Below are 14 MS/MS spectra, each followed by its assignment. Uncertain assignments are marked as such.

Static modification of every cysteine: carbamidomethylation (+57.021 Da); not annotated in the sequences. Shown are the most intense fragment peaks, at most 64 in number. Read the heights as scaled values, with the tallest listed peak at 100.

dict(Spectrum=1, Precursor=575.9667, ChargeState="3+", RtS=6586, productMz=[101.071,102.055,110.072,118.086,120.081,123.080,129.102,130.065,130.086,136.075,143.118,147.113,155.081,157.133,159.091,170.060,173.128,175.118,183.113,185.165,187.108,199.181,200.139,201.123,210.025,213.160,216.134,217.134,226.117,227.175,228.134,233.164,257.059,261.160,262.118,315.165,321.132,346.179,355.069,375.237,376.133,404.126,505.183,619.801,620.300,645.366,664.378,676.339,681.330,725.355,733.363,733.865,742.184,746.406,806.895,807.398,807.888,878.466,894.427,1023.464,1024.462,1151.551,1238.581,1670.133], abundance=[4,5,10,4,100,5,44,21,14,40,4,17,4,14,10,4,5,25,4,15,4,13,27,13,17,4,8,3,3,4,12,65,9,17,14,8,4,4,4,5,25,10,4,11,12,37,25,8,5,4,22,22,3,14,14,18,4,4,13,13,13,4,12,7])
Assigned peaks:
118.086,y1 +V
664.378,y5
894.427,y7 +DD
1023.464,y8 +E
1151.551,y9 +K
1238.581,y10 +S
619.801,y10 2+
676.339,y11 2+ +L
733.363,y12 2+ +N
806.895,y13 2+ +F
261.160,b2 +LF
233.164,a2
315.165,int. NLS
101.071,imm(Q)
102.055,imm(E)
120.081,imm(F)
136.075,imm(Y)
620.300,y10 2+ M+1
733.865,y12 2+ M+1
807.398,y13 2+ M+1
1024.462,y8 M+1
Shortlist:
  LFNLSKEDDVRQYV: almost certain
Mods: none
Mass error: +2.8 ppm
Explained intensity: 48%
From protein: Small ribosomal subunit protein eS6 (RPS6, P62753)
Neutral mass: 1724.878 Da

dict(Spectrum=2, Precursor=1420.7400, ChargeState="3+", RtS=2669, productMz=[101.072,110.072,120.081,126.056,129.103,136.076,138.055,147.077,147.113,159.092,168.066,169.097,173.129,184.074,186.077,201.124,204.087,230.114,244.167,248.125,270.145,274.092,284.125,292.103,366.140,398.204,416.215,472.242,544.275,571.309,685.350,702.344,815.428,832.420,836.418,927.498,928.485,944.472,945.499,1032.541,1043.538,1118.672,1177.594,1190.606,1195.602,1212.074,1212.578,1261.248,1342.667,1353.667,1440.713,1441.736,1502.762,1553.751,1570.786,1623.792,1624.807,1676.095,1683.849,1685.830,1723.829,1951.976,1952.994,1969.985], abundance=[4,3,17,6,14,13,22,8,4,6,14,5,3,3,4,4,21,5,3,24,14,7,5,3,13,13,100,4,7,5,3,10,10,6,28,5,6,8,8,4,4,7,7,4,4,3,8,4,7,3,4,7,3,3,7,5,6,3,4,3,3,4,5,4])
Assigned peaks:
147.077,y1 +Q
248.125,y2 +T
416.215,y4 +PA
544.275,y5 +Q
702.344,y7 +GT
815.428,y8 +L
944.472,y9 +E
1043.538,y10 +V
1190.606,y11 +F
1353.667,y12 +Y
1440.713,y13 +S
1195.602,b9
230.114,y2-H2O
398.204,y4-H2O
1177.594,b9-H2O
169.097,int. PA
173.129,int. LS-CO
201.124,int. LS
270.145,int. PAT
472.242,int. EQLT
101.072,imm(Q)
120.081,imm(F)
136.076,imm(Y)
Shortlist:
  [Acetyl]-YFEKSKEQLTPLIKKAGTELVNFLSYFVELGTQPATQ: highly likely
Mods: acetylation on the N-terminus
Mass error: -9.9 ppm
Explained intensity: 50%
From protein: Apolipoprotein A-II (APOA2, P02652)
Neutral mass: 4259.198 Da

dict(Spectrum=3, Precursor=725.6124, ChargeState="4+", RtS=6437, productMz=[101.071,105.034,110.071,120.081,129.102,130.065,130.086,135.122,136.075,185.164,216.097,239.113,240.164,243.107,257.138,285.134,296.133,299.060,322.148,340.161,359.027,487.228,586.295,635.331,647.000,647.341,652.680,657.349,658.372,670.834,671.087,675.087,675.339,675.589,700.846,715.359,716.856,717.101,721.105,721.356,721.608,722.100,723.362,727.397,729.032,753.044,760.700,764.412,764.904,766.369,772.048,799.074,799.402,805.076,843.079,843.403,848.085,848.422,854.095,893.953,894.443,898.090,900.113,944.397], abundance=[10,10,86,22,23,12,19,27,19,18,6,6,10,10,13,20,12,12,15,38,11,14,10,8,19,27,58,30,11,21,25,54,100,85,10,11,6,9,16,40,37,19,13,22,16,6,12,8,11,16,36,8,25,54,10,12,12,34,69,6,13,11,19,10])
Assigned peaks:
652.680,y16 3+
729.032,y19 3+ +GGD
772.048,y20 3+ +E
805.076,y21 3+ +V
854.095,y22 3+ +F
675.087,y23 4+ +H
340.161,b3 +TTH
487.228,b4 +F
586.295,b5 +V
944.397,b9
322.148,b3-H2O
721.105,precursor-H2O 4+
721.356,precursor-NH3 4+
243.107,int. AGN
101.071,imm(Q)
110.071,imm(H)
120.081,imm(F)
675.339,y23 4+ M+1
675.589,y23 4+ M+2
721.608,precursor-NH3 4+ M+1
Shortlist:
  TTHFVEGGDAGNREDQINRLIRRMN: about even
Neutral mass: 2898.420 Da

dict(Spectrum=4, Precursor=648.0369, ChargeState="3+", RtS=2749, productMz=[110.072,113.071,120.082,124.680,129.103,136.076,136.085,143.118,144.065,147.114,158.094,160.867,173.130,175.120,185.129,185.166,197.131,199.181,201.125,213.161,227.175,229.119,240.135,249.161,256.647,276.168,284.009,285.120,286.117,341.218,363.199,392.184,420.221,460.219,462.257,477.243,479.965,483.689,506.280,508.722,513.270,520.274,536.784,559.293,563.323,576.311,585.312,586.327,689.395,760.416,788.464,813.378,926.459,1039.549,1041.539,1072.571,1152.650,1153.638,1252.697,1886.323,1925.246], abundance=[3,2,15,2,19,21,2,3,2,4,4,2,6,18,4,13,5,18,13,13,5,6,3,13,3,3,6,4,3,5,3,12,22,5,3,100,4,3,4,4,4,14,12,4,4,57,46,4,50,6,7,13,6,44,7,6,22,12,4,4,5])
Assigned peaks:
175.120,y1 +R
276.168,y2 +T
363.199,y3 +S
420.221,y4 +G
477.243,y5 +G
576.311,y6 +V
689.395,y7 +L
788.464,y8 +V
158.094,y1-NH3
460.219,y5-NH3
Shortlist:
  KLDKGQIQ[Deamidated]EIVLVGGSTR: about even
  KLDKGQ[Deamidated]IQEIVLVGGSTR: about even
From protein: Heat shock-related 70 kDa protein 2 (HSPA2, P54652)
Neutral mass: 1941.089 Da

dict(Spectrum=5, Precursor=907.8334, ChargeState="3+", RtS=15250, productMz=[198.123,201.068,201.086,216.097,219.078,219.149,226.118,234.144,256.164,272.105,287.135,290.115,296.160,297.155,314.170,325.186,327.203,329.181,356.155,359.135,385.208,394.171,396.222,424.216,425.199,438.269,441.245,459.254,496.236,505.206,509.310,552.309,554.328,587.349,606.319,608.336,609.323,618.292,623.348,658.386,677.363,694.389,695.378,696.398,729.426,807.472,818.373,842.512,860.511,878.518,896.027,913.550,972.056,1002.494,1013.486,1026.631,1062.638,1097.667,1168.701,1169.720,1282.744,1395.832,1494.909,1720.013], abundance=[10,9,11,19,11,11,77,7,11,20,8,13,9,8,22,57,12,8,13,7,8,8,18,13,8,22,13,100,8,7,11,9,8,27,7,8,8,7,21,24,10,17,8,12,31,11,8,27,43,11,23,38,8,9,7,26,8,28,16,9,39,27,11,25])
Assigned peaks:
234.144,y2 +SK
459.254,y4 +PQ
587.349,y5 +K
658.386,y6 +A
729.426,y7 +A
842.512,y8 +L
913.550,y9 +A
1026.631,y10 +L
1097.667,y11 +A
1168.701,y12 +A
1282.744,y13 +N
1395.832,y14 +I
1494.909,y15 +V
1720.013,y17 +PQ
860.511,y17 2+
201.086,b2 +[Acetyl]-SA
441.245,y4-H2O
198.123,int. PQ-CO
216.097,int. SQ
226.118,int. PQ
256.164,int. AAL
287.135,int. ASQ
296.160,int. LEA-H2O
314.170,int. LEA
325.186,int. PQV
327.203,int. VIN
329.181,int. SQL
438.269,int. PQVI
623.348,int. PQVINA
Shortlist:
  [Acetyl]-SASQLEALCPQVINAALALAAKPQSK: highly likely
Mods: acetylation on the N-terminus
Mass error: +9.3 ppm
Explained intensity: 68%
From protein: Catenin alpha-1 (CTNNA1, P35221)
Neutral mass: 2720.478 Da

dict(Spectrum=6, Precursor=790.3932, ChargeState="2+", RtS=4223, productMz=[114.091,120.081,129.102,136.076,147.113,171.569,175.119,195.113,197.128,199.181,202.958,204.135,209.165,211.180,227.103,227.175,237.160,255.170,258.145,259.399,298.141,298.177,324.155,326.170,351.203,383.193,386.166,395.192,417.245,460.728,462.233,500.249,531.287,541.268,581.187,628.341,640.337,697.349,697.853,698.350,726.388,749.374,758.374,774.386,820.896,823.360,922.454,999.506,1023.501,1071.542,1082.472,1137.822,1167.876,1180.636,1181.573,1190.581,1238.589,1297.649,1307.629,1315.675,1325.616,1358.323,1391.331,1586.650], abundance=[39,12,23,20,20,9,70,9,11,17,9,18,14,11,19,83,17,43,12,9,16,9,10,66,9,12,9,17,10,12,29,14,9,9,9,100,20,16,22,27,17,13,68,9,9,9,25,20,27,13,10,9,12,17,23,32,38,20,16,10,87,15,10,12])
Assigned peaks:
175.119,y1 +R
531.287,y5
628.341,y6 +P
922.454,y8 +MY
1023.501,y9 +T
1181.573,y11 +GT
1238.589,y12 +G
1325.616,y13 +S
255.170,b2 +[Acetyl]-VL
774.386,y7-NH3
1307.629,y13-H2O
237.160,b2-H2O
640.337,b7-H2O
114.091,a1
227.175,a2
258.145,int. LSG
136.076,imm(Y)
Shortlist:
  [Acetyl]-VLSGGTTMYPGIADR: almost certain
Mods: acetylation on the N-terminus
Mass error: +0.4 ppm
Explained intensity: 45%
Neutral mass: 1578.772 Da

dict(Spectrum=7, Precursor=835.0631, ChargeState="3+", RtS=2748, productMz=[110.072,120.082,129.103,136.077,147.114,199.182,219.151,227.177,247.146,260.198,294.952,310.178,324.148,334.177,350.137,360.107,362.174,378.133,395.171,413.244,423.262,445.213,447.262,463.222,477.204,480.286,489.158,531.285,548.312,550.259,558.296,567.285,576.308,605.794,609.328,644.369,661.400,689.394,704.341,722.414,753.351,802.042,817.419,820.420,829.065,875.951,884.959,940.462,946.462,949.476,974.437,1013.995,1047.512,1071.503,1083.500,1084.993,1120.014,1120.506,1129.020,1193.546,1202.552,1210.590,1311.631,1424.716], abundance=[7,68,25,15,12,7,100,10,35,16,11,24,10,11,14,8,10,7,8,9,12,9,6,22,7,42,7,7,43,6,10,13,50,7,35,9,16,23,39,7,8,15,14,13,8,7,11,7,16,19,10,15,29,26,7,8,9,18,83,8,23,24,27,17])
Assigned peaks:
147.114,y1 +K
310.178,y2 +Y
567.285,y4 +QE
704.341,y5 +H
817.419,y6 +I
946.462,y7 +E
1047.512,y8 +T
1210.590,y9 +Y
605.794,y9 2+
1311.631,y10 +T
1424.716,y11 +L
820.420,y13 2+ +SK
949.476,y15 2+ +EE
1013.995,y16 2+ +E
1071.503,y17 2+ +D
1129.020,y18 2+ +D
1202.552,y19 2+ +F
802.042,y19 3+
247.146,b2 +VF
362.174,b3 +D
477.204,b4 +D
129.103,y1-H2O
550.259,y4-NH3
1193.546,y9-NH3
875.951,y14-H2O 2+
940.462,y15-H2O 2+
1120.014,y18-H2O 2+
1120.506,y18-NH3 2+
219.151,a2
334.177,a3
829.065,precursor-H2O 3+
360.107,int. DDE
378.133,int. FDD
395.171,int. HQE
110.072,imm(H)
120.082,imm(F)
136.077,imm(Y)
Shortlist:
  VFDDEEESKLTYTEIHQEYK: almost certain
Mods: none
Mass error: +9.4 ppm
Explained intensity: 65%
From protein: Cilia- and flagella-associated protein 36 (CFAP36, Q96G28)
Neutral mass: 2502.167 Da

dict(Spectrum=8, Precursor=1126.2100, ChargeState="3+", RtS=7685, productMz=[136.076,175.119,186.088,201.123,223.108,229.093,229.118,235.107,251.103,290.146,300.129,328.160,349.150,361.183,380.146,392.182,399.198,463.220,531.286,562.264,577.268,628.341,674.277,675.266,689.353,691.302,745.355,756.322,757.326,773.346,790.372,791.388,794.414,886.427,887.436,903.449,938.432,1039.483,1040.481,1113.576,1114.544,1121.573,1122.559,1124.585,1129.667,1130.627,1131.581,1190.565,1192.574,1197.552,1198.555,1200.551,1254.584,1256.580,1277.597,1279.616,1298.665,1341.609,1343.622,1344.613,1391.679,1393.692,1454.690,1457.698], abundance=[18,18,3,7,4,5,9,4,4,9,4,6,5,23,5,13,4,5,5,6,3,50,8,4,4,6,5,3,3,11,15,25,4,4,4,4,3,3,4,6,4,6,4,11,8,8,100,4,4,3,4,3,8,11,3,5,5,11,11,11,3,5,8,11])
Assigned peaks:
175.119,y1 +R
290.146,y2 +D
361.183,y3 +A
531.286,y5 +GI
628.341,y6 +P
938.432,y8 +M[Oxidation]Y
1039.483,y9 +T
1197.552,y11 +GT
1254.584,y12 +G
1341.609,y13 +S
1454.690,y14 +L
562.264,y10-NH3 2+
392.182,a3
349.150,int. YAN
463.220,int. DLYA
136.076,imm(Y)
1198.555,y11 M+1
Shortlist:
  MKCDVDIRKDLYANTVLSGGTTM[Oxidation]YPGIADR: highly likely
Mods: oxidation on M23
Mass error: -5.3 ppm
Explained intensity: 33%
Neutral mass: 3375.608 Da

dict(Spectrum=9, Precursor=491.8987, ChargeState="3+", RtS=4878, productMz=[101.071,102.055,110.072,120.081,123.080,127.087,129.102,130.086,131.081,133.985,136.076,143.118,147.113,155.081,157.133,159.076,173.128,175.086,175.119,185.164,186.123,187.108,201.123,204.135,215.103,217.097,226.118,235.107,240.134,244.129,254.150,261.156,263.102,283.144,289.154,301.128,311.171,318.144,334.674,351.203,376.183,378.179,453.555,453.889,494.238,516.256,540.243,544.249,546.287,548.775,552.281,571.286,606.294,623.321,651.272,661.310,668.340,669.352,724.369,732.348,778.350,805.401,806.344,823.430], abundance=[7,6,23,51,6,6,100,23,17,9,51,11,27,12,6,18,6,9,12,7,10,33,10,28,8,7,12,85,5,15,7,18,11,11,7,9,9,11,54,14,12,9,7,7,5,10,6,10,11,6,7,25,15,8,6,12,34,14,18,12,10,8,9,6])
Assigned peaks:
147.113,y1 +K
204.135,y2 +G
351.203,y3 +F
571.286,y5 +GY
668.340,y6 +P
334.674,y6 2+
805.401,y7 +H
548.775,y9 2+ +KY
606.294,y10 2+ +D
453.555,y11 3+ +F
263.102,b2 +N[Deamidated]F
806.344,b6
129.102,y1-H2O
130.086,y1-NH3
186.123,y2-H2O
187.108,y2-NH3
651.272,b5-H2O
235.107,a2
778.350,a6
127.087,int. PG-CO
155.081,int. PG
244.129,int. DK
301.128,int. YH
318.144,int. PGY
544.249,int. DKYH
110.072,imm(H)
120.081,imm(F)
136.076,imm(Y)
453.889,y11 3+ M+1
Shortlist:
  N[Deamidated]FDKYHPGYFGK: almost certain
Mods: deamidation on N1
Mass error: +1.2 ppm
Explained intensity: 67%
From protein: Large ribosomal subunit protein uL15 (RPL27A, P46776)
Neutral mass: 1472.674 Da

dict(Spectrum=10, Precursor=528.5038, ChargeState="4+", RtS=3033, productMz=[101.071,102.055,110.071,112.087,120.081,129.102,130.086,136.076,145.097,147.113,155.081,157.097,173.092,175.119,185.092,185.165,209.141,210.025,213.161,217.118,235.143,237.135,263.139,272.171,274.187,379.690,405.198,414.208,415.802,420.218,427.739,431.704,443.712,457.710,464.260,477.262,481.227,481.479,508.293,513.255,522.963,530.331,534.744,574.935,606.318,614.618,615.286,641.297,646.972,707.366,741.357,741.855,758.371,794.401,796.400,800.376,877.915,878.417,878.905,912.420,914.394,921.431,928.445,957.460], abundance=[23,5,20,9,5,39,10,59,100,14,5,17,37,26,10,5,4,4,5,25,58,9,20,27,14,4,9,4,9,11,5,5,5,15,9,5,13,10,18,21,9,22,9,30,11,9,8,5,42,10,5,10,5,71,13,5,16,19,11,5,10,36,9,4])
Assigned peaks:
217.118,y2 +PT
800.376,y7
928.445,y9 +GA
513.255,y10 2+ +P
741.357,y13 2+ +YRH
877.915,y16 2+ +GSE
921.431,y17 2+ +S
614.618,y17 3+
646.972,y18 3+ +P
173.092,b2 +TA
102.055,y1-H2O
912.420,y17-H2O 2+
155.081,b2-H2O
534.744,b10-H2O 2+
145.097,a2
101.071,imm(Q)
110.071,imm(H)
112.087,imm(R-NH3)
136.076,imm(Y)
878.417,y16 2+ M+1
Shortlist:
  TAPSGSEYRHPGASDRPQPT: highly likely
Mods: none
Mass error: +1.6 ppm
Explained intensity: 43%
From protein: Pleiotropic regulator 1 (PLRG1, O43660)
Neutral mass: 2109.986 Da

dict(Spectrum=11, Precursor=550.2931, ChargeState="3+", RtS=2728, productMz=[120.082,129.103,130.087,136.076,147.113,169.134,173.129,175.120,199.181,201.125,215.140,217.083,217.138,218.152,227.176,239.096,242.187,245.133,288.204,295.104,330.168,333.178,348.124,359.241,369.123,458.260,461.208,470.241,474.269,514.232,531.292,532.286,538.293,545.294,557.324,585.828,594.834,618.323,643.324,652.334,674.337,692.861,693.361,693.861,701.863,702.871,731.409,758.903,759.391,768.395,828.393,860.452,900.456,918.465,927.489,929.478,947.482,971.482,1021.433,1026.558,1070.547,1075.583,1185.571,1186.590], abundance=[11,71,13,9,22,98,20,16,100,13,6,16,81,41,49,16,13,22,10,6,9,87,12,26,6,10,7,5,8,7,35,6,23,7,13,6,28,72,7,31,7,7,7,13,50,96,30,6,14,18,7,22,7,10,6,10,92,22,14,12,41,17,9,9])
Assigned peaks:
175.120,y1 +R
359.241,y3 +LA
474.269,y4 +D
531.292,y5 +G
618.323,y6 +S
731.409,y7 +I
860.452,y8 +E
947.482,y9 +S
1075.583,y10 +K
538.293,y10 2+
594.834,y11 2+ +L
702.871,y13 2+ +TD
768.395,y14 2+ +M
245.133,b2 +LM
461.208,b4 +TD
918.465,b8
929.478,y9-H2O
585.828,y11-H2O 2+
693.861,y13-H2O 2+
759.391,y14-H2O 2+
900.456,b8-H2O
693.361,b13-H2O 2+
217.138,a2
173.129,int. IS-CO
201.125,int. IS
217.083,int. TD
242.187,int. LK
330.168,int. TDL
348.124,int. MTD
458.260,int. TDLK
Shortlist:
  LMTDLKSEISGDLAR: almost certain
Mods: none
Mass error: +4.4 ppm
Explained intensity: 48%
From protein: Annexin A6 (ANXA6, P08133)
Neutral mass: 1647.857 Da

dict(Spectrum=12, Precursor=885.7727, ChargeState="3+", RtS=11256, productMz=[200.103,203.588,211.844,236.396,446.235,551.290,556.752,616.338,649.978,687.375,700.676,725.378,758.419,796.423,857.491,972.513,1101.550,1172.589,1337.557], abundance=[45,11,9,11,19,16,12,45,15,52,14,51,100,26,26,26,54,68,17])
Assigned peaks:
446.235,y4
616.338,y6 +AV
687.375,y7 +A
758.419,y8 +A
857.491,y9 +V
972.513,y10 +D
1101.550,y11 +E
551.290,y11 2+
1172.589,y12 +A
725.378,b7
796.423,b8 +A
200.103,int. QA
Shortlist:
  PITGENLASCLQAQAEDVAAAVEAAR: highly likely
Mods: only the fixed ones
Mass error: -0.3 ppm
Explained intensity: 86%
From protein: Aldehyde dehydrogenase family 16 member A1 (ALDH16A1, Q8IZ83)
Neutral mass: 2654.296 Da

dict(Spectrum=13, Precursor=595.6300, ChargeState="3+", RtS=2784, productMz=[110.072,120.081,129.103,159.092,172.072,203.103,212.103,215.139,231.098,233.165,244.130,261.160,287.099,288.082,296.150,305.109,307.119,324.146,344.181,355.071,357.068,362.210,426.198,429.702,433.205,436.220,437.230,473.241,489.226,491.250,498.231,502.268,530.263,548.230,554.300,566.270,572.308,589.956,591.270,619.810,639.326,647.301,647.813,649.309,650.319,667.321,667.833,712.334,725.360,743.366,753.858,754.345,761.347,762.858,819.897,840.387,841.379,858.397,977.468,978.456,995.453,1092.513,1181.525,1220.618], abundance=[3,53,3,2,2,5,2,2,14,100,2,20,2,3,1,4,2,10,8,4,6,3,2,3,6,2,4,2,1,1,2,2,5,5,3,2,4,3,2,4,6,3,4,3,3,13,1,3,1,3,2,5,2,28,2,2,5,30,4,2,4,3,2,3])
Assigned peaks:
305.109,y3 +NGD
433.205,y4 +K
548.230,y5 +D
647.301,y6 +V
761.347,y7 +N
858.397,y8 +P
429.702,y8 2+
995.453,y9 +H
498.231,y9 2+
1181.525,y10 +W
591.270,y10 2+
647.813,y11 2+ +I
712.334,y12 2+ +E
762.858,y13 2+ +T
261.160,b2 +FI
362.210,b3 +T
491.250,b4 +E
287.099,y3-H2O
288.082,y3-NH3
840.387,y8-H2O
489.226,y9-H2O 2+
753.858,y13-H2O 2+
754.345,y13-NH3 2+
473.241,b4-H2O
1220.618,b10-NH3
667.833,b11-H2O 2+
233.165,a2
589.956,precursor-NH3 3+
172.072,int. NG
203.103,int. TE-CO
212.103,int. PN
215.139,int. IT
231.098,int. TE
244.130,int. DK
296.150,int. WH-CO
324.146,int. WH
344.181,int. ITE
426.198,int. PNVD
437.230,int. IWH
530.263,int. TEIW
566.270,int. EIWH
110.072,imm(H)
120.081,imm(F)
159.092,imm(W)
Shortlist:
  FITEIWHPNVDKNGD: highly likely
Mods: none
Mass error: +8.5 ppm
Explained intensity: 83%
From protein: Ubiquitin-conjugating enzyme E2 G1 (UBE2G1, P62253)
Neutral mass: 1783.868 Da

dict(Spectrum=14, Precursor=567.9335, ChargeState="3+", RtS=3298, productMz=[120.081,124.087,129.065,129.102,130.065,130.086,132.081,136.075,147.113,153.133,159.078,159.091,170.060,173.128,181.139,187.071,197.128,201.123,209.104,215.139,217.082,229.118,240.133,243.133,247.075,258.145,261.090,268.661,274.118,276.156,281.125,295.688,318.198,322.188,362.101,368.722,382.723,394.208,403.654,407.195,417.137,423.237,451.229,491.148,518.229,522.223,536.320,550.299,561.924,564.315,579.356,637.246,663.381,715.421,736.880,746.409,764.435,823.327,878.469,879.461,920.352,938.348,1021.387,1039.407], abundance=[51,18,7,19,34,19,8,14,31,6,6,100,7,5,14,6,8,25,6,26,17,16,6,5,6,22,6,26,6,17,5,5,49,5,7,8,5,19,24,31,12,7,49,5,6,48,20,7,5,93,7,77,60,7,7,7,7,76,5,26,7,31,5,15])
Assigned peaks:
147.113,y1 +K
276.156,y2 +E
407.195,y3 +M
522.223,y4 +D
637.246,y5 +D
823.327,y6 +W
938.348,y7 +N[Deamidated]
1039.407,y8 +T
243.133,b2 +IE
550.299,b5 +HGI
663.381,b6 +I
764.435,b7 +T
382.723,b7 2+
879.461,b8 +N[Deamidated]
129.102,y1-H2O
130.086,y1-NH3
258.145,y2-H2O
403.654,y6-NH3 2+
920.352,y7-H2O
1021.387,y8-H2O
746.409,b7-H2O
215.139,a2
561.924,precursor-H2O 3+
217.082,int. TN[Deamidated]
247.075,int. DM
261.090,int. ME
362.101,int. DDM
417.137,int. N[Deamidated]WD
491.148,int. DDME
159.091,imm(W)
Shortlist:
  IEHGIITN[Deamidated]WDDMEK: almost certain
Mods: deamidation on N8
Mass error: +4.2 ppm
Explained intensity: 56%
Neutral mass: 1700.779 Da

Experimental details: Material from Homo sapiens was analysed. Fragmentation type: HCD.